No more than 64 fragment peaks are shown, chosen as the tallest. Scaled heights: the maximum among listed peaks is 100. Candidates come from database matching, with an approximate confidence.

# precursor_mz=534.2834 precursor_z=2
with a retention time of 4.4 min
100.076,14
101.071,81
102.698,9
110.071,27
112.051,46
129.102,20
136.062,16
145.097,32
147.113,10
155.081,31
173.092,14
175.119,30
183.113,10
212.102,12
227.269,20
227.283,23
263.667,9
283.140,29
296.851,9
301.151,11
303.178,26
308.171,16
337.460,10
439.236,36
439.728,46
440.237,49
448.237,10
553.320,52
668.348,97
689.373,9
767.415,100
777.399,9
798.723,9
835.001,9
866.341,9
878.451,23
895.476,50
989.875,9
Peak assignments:
ion	m/z
y1	175.119
y2	303.178
y3	440.237
y4	553.320
y5	668.348
y6	767.415
y7	895.476
y7++	448.237
b2	173.092
b3	301.151
y7-NH3	878.451
y7-H2O++	439.236
y7-NH3++	439.728
b2-H2O	155.081
b3-H2O	283.140
a2	145.097
Q immonium	101.071
H immonium	110.071
Leading candidate: ATQVDIHQR - confident, 99%
Chemical formula: C44H74N16O15 | Intensity explained: 73% | Bonds covered: 7 of 8 | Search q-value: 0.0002 | Specificity: one end was not made by the enzyme | Order not shown by the fragments: A1-T2

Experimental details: Peptides were generated by digestion with trypsin. Precursors were fragmented using HCD.